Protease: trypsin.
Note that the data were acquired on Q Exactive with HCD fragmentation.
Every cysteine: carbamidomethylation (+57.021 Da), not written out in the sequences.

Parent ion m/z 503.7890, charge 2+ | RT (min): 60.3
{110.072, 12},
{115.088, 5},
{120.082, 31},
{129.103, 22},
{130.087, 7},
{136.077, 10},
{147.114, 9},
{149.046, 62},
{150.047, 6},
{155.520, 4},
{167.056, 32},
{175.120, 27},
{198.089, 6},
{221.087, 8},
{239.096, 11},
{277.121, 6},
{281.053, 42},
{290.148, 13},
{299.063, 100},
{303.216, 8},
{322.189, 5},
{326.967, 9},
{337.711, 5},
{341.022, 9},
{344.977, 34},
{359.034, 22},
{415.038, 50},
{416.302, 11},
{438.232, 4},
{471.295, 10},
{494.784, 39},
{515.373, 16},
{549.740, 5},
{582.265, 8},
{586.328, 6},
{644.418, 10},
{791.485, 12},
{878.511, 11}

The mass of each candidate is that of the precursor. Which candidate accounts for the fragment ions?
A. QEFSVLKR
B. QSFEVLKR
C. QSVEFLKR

Option: B; peptide: QSFEVLKR.

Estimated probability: 0.99
Annotation:
y1	175.120
y2	303.216
y3	416.302
y4	515.373
y5	644.418
y6	791.485
y7	878.511
b2-H2O	198.089
precursor-H2O++	494.784
F immonium	120.082